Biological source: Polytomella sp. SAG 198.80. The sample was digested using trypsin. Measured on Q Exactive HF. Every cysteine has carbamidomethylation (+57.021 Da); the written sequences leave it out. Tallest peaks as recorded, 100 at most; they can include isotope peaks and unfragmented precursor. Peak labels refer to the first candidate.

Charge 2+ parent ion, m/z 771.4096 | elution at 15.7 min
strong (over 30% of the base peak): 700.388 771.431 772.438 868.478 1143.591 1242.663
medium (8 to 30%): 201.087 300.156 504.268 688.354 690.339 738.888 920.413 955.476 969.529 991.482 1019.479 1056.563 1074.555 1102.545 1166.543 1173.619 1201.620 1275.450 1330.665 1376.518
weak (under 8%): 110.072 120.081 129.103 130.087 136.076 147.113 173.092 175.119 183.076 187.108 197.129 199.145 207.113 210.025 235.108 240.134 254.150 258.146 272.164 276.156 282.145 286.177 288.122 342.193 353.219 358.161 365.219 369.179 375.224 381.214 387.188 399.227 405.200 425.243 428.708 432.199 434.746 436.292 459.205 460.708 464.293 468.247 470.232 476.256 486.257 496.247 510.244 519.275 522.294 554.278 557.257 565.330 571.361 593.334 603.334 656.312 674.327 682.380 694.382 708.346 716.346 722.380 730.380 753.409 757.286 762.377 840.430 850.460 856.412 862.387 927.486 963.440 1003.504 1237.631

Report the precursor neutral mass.
It is 1540.805 Da, since (m/z − 1.00728) × 2 gives that value.

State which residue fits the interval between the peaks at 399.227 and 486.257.
gap=87.030; residue=serine (S); residue mass=87.032

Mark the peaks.
y1 (147.11), y2 (276.16), y3 (405.20), y4 (504.27), y5 (603.33), y6 (700.39), y8 (868.48), y8++ (434.75), y9 (969.53), y10 (1056.56), y11 (1143.59), y12 (1242.66), b2 (201.09), b3 (300.16), b4 (399.23), b5 (486.26), y1-H2O (129.10), y1-NH3 (130.09), y2-H2O (258.15), y3-H2O (387.19), y6-H2O (682.38), y7-H2O (753.41), y8-H2O (850.46), y9-H2O++ (476.26), b2-H2O (183.08), b3-H2O (282.15), b4-H2O (381.21), b5-H2O (468.25), a2 (173.09), a3 (272.16), internal-VS (187.11), internal-PV (197.13), internal-VV (199.15), internal-VVS (286.18), internal-VEE (358.16), internal-PAPV (365.22), internal-PVVE (425.24), internal-PAPVVE (593.33)

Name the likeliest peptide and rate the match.
EAVVSSTPAPVVEEK (0.99)
Probable co-eluting peptide: NARPNYM[Oxidation]GVFVEK/2 at m/z 770.88, with y3 (375.22), y4 (522.29), b6 (716.35), b9 (1019.48), b10 (1166.54)